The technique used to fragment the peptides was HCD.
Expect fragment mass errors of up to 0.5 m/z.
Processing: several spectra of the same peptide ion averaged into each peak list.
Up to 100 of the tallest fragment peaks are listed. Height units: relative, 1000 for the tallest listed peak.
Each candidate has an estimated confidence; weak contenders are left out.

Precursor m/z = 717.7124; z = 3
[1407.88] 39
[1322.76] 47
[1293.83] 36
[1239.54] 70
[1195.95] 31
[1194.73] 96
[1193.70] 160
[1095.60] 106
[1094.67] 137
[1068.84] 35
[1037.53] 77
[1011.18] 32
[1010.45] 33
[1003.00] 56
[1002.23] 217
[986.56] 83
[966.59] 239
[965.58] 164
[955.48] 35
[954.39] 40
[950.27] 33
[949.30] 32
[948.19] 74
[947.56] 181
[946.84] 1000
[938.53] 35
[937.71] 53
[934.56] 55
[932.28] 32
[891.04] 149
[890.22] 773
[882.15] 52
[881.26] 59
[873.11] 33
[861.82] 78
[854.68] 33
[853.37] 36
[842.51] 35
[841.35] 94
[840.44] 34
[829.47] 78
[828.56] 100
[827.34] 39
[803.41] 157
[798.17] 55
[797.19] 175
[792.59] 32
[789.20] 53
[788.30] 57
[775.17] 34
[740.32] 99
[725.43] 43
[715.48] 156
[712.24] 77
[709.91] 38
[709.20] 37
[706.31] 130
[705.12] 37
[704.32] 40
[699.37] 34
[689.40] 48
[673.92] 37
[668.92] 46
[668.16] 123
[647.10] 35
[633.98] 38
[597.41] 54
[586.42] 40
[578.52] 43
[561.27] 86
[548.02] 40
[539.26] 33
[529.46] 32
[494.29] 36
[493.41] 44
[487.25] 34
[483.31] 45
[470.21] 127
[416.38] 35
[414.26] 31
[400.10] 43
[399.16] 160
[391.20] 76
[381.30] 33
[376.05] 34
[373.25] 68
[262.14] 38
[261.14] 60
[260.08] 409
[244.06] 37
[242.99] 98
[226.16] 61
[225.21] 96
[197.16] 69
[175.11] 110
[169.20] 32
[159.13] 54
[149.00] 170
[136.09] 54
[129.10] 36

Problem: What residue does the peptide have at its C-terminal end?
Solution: Arginine (R).

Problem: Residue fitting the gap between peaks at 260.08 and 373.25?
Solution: The spacing of 113.17 matches leucine or isoleucine (L/I), whose residue mass is 113.08.

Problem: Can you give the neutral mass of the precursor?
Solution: Neutral mass = 3 × (m/z − 1.00728) = 2150.115 Da.

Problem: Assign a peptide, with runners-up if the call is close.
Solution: MQLGENADVVEHLGELLKR
P(correct): 0.99

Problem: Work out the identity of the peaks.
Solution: 175.11 [y1], 242.99 [b2-NH3], 260.08 [b2], 373.25 [b3], 416.38 [y3], 470.21 [y12^3+], 483.31 [y8^2+], 597.41 [y10^2+], 715.48 [y6], 740.32 [y13^2+], 797.19 [y14^2+], 828.56 [y7], 841.35 [b8-H2O], 842.51 [b8-H2O 13C], 890.22 [y16^2+], 946.84 [y17^2+], 947.56 [y8-H2O], 965.58 [y8], 1094.67 [y9], 1095.60 [y9 13C], 1193.70 [y10], 1194.73 [y10 13C], 1407.88 [y12]

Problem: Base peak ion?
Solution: mz=946.84; ion=y17^2+; description=the last 17 residues (LGENADVVEHLGELLKR), charge 2+

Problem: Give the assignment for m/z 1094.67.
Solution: Peak m/z 1094.67 -> y9: the last 9 residues (EHLGELLKR), charge 1+.

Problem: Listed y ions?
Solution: y1, y3, y6, y7, y8, y9, y10, y12, y13, y14, y16 and y17.

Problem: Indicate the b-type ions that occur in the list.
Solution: b2 and b3.